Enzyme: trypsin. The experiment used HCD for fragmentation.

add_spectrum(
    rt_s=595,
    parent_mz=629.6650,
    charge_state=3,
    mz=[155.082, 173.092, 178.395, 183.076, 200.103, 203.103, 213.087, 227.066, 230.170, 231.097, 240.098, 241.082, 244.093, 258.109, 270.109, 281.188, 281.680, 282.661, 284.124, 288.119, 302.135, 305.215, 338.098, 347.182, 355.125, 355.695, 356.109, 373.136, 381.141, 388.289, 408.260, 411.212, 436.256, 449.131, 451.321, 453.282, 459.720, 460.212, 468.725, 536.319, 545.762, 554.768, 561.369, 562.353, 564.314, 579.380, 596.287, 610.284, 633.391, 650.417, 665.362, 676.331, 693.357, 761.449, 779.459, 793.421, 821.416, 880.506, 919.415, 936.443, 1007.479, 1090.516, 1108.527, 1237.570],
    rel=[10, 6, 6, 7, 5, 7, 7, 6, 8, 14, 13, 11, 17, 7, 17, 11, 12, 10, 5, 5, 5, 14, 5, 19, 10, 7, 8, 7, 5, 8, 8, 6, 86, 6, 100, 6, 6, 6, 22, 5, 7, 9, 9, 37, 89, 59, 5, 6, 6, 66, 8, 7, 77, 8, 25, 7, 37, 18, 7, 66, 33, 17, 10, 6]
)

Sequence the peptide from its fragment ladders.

The 3+ precursor at m/z 629.6650 corresponds to a neutral mass of 1885.973 Da.

The y-ion series, read from the C-terminus, with a start of 19.018 (water plus a proton):
y1 451.321: +432.303 = K(+304.21)
y2 579.380: +128.059 = Q
y3 650.417: +71.037 = A
y4 779.459: +129.042 = E
y5 880.506: +101.047 = T
The last y ion falls 1006.47 short of MH+, which corresponds to a gap of unknown composition

b ions in order from the N-terminus, measured from a proton (1.007):
b1 436.256: +435.249 = M with the terminal +304.21
b2 564.314: +128.058 = Q
b3 693.357: +129.043 = E
b4 821.416: +128.059 = Q
b5 936.443: +115.027 = D
b6 1007.479: +71.036 = A
b7 1108.527: +101.048 = T
b8 1237.570: +129.043 = E
Remainder from the last b ion to MH+ minus water: 631.40 = a gap of unknown composition

[+304.2071]-MQEQDATEAQK[+304.2071] matches; calculated mass 1885.970 Da.

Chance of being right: 99%
Annotated peaks:
451.32 → y1 +K[+304.2071]
579.38 → y2 +Q
650.42 → y3 +A
779.46 → y4 +E
880.51 → y5 +T
436.26 → b1 +[+304.2071]-M
564.31 → b2 +Q
693.36 → b3 +E
821.42 → b4 +Q
936.44 → b5 +D
1007.48 → b6 +A
1108.53 → b7 +T
1237.57 → b8 +E
561.37 → y2-H2O
562.35 → y2-NH3
281.68 → y2-NH3++
633.39 → y3-NH3
761.45 → y4-H2O
676.33 → b3-NH3
919.42 → b5-NH3
1090.52 → b7-H2O
408.26 → a1
536.32 → a2
665.36 → a3
793.42 → a4
155.08 → AT-H2O internal
173.09 → AT internal
200.10 → AQ internal
203.10 → TE-CO internal
213.09 → TE-H2O internal
231.10 → TE internal
240.10 → QE-H2O internal
244.09 → QD internal
258.11 → QE internal
270.11 → DAT-H2O internal
284.12 → ATE-H2O internal
288.12 → DAT internal
302.14 → ATE internal
355.13 → EQD-H2O internal
373.14 → EQD internal
305.22 → whole tag